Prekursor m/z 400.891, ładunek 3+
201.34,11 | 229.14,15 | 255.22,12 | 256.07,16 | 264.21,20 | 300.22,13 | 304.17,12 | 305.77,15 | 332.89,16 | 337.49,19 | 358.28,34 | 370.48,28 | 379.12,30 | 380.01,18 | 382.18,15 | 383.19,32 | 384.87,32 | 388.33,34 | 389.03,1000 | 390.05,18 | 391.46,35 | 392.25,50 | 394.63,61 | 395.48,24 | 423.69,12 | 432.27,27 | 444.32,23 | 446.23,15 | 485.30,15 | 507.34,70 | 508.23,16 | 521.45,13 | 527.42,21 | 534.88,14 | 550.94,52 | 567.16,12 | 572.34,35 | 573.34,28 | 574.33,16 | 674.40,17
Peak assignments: {"444.32": "y4", "572.34": "y10 2+", "527.42": "b5", "379.12": "b7 2+"}
Leading candidate: GREPSTEALLK (confidence 0.90)
Formula: C51H89N15O18; Calculated mass: 1199.6510 Da; Protein match: oligopeptidase A (KP509_12G069900, A0A8T2TK49); Residues: 791-801; Neutral mass: 1199.651 Da

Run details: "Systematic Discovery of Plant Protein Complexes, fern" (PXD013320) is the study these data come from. Sample organism: Ceratopteris richardii. Experimental condition: run type: fraction series; material: frond extract; extract: native extract, size exclusion chromatography. Cleaved with trypsin. Analysis was carried out on Orbitrap Fusion. Fragment m/z values are accurate only to about 0.5.